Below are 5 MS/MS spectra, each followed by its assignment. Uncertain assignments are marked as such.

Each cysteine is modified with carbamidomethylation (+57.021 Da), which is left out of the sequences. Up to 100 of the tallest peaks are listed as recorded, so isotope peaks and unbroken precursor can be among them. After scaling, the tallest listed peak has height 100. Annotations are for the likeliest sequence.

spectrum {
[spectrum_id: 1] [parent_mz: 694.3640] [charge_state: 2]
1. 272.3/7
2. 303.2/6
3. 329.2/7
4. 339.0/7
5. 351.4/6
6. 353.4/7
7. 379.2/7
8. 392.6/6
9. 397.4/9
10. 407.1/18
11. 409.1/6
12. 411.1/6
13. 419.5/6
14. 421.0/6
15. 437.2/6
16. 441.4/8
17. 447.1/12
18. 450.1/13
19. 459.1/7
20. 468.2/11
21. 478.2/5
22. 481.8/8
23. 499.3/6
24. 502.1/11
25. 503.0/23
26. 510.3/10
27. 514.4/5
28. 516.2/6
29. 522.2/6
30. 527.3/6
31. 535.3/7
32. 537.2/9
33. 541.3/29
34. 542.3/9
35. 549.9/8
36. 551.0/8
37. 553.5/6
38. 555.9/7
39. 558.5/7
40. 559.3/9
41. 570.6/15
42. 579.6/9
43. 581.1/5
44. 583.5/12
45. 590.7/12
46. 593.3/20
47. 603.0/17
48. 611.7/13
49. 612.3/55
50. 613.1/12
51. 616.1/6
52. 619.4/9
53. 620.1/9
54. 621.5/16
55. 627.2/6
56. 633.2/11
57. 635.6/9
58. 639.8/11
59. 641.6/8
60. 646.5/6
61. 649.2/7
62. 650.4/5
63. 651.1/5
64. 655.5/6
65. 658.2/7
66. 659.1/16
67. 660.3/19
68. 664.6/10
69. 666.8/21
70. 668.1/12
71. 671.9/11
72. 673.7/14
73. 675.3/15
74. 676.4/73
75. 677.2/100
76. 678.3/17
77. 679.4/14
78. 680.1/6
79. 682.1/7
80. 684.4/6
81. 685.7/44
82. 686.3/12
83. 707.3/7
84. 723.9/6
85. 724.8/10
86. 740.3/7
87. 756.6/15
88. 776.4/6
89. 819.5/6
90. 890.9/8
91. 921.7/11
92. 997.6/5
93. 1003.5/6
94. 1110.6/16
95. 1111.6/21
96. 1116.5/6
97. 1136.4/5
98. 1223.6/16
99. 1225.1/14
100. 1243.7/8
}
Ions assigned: none made
Top candidate: no peptide assigned
Measured neutral mass: 1386.713 Da

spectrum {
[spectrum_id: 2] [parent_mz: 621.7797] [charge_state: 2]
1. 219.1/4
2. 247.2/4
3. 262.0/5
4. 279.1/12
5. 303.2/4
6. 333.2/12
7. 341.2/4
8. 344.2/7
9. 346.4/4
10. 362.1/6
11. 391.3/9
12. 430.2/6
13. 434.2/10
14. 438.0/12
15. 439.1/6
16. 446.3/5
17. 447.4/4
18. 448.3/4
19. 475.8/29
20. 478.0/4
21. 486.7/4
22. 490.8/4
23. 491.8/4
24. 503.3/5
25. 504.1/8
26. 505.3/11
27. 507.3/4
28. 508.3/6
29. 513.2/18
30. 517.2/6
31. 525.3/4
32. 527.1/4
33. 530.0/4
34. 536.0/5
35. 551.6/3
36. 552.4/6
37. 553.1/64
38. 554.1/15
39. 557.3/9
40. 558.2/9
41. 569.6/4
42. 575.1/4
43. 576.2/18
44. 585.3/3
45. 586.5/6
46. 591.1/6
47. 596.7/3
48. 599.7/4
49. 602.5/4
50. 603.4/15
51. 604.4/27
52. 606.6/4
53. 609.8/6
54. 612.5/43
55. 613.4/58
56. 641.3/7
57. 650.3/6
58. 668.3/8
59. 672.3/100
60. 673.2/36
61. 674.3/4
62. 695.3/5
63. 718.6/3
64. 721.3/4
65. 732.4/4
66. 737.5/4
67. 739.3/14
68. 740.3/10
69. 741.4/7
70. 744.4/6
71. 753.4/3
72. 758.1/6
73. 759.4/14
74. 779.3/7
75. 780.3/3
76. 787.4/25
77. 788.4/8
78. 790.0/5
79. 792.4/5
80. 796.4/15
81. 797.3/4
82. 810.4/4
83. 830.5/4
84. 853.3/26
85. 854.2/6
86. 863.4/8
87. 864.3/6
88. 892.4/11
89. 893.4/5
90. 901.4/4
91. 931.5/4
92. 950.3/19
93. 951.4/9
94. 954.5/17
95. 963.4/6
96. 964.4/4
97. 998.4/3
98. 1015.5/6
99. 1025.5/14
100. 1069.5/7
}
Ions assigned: y(2) 262.0, y(3) 333.2, y(4) 446.3, y(6) 672.3, y(7) 787.4, y(8) 950.3, y(8)++ 475.8, b(5) 668.3, y(5)-NH3 558.2, b(3)-H2O 438.0, b(4)-H2O 553.1, b(6)-H2O 779.3, b(7)-H2O 892.4, b(8)-H2O 963.4, y(9)++ or y(5)-H2O 557.3, parent-H2O++ 612.5, b(4)-H2O iso1 554.1, y(6) iso1 673.2, b(6)-H2O iso1 780.3, y(7) iso1 788.4, b(7)-H2O iso1 893.4, y(8) iso1 951.4, b(8)-H2O iso1 964.4
Top candidate: EYYDPEIADK
Confidence in the match: 0.99
Modifications: none; Protein's organism: Ceratopteris richardii; Measured neutral mass: 1241.545 Da

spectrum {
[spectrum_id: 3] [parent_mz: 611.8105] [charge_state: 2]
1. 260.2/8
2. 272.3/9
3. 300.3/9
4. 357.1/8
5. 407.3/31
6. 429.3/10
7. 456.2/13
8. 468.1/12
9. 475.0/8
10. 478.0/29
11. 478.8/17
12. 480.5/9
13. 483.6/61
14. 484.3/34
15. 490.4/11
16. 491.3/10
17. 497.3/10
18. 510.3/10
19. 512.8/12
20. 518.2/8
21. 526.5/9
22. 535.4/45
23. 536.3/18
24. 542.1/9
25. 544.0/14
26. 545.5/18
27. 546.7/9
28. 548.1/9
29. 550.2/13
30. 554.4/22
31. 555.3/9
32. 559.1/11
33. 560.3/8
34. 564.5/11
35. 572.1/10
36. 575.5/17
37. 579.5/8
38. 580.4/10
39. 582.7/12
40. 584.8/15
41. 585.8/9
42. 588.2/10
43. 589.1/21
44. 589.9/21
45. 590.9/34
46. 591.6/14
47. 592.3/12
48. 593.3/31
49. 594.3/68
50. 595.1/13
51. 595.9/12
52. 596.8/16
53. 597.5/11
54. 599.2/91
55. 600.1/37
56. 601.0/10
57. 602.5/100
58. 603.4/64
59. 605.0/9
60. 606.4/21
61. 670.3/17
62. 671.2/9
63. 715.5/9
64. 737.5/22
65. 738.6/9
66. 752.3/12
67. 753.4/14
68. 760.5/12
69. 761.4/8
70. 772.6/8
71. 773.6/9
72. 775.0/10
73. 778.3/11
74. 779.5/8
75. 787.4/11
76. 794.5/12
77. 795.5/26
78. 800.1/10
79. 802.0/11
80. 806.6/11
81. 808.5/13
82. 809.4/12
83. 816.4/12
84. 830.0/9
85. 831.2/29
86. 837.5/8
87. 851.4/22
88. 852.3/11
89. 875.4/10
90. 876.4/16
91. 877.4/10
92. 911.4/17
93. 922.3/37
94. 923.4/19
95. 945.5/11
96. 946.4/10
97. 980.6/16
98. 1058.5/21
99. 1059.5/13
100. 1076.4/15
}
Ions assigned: y(2) 260.2, y(3) 407.3, y(4) 535.4, y(5) 606.4, y(6) 737.5, y(7) 851.4, y(8) 980.6, b(7) 816.4, b(9) 1076.4, b(4)-H2O 468.1, b(5)-H2O 599.2, b(6)-H2O 670.3, b(8)-H2O 945.5, b(9)-H2O 1058.5, parent-H2O++ 602.5, y(4) iso1 536.3, b(5)-H2O iso1 600.1, b(6)-H2O iso1 671.2, y(6) iso1 738.6, y(7) iso1 852.3
Top candidate: ELENMAQFLK
Confidence in the match: 0.99
Modifications: none; Protein's organism: Ceratopteris richardii; Measured neutral mass: 1221.606 Da

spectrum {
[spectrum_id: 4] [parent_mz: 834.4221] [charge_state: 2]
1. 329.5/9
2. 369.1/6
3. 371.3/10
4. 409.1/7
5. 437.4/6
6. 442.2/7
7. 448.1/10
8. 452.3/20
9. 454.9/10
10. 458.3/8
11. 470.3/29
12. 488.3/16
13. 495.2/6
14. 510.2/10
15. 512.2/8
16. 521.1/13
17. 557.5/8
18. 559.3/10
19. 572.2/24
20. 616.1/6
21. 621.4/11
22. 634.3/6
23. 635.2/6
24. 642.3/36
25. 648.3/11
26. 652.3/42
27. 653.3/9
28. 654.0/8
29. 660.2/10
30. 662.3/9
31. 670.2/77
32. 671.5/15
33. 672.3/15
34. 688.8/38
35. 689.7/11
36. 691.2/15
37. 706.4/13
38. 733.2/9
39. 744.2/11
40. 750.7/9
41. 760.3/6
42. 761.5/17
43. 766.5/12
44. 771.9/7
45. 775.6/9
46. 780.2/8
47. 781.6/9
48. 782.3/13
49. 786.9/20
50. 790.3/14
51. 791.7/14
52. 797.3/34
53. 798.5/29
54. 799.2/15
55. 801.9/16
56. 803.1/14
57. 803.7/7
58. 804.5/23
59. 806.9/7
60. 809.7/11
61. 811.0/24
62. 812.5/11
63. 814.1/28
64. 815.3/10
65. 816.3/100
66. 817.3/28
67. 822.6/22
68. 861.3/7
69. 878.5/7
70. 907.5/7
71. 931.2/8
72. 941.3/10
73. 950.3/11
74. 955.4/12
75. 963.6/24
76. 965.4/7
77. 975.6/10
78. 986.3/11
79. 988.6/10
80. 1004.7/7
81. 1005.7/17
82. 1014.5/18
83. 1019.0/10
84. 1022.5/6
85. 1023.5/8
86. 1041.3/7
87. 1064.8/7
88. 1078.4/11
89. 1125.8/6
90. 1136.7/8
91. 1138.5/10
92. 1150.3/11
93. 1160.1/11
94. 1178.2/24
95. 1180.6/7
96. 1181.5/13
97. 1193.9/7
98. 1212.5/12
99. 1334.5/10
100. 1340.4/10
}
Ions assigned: none made
Top candidate: unassigned
Measured neutral mass: 1666.830 Da

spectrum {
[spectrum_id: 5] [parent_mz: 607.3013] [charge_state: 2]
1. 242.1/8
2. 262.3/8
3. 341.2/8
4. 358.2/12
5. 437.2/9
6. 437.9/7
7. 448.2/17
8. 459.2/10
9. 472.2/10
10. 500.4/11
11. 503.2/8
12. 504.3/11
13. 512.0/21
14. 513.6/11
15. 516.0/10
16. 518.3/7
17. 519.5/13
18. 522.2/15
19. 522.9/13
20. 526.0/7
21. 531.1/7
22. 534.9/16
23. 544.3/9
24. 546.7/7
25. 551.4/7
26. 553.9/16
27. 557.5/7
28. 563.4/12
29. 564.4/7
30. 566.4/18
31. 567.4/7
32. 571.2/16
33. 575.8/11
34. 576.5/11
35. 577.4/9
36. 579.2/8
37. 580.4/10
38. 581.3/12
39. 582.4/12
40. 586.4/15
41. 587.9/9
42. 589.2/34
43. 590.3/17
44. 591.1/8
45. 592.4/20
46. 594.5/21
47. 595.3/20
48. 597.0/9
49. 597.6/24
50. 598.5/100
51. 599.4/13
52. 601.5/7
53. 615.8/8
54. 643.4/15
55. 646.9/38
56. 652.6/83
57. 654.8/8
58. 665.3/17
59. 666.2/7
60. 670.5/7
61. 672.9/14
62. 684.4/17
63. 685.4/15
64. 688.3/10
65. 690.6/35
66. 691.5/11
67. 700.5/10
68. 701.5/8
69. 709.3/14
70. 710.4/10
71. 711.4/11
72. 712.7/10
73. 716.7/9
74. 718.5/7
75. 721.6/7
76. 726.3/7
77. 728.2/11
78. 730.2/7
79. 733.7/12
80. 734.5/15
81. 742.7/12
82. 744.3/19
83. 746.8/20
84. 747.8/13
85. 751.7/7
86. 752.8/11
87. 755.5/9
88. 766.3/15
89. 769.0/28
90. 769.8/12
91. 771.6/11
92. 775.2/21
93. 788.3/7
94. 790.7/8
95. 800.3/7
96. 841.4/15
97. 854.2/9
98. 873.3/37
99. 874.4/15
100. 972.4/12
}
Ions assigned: y(4) 448.2, y(5) 595.3, y(7) 873.3, y(8) 972.4, b(3) 242.1, b(4) 341.2, b(5) 472.2, b(7) 766.3, parent-H2O++ 598.5, y(7) iso1 874.4
Top candidate: GLAVMM[Oxidation]FSVDK
Confidence in the match: 0.55
Other contenders: GLAVM[Oxidation]MFSVDK - 0.35
Protein's organism: Ceratopteris richardii; Measured neutral mass: 1212.588 Da

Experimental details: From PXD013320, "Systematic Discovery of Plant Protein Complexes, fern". organism=Ceratopteris richardii. Protease used: trypsin. Source instrument: Orbitrap Fusion. Fragment m/z values are accurate only to about 0.5.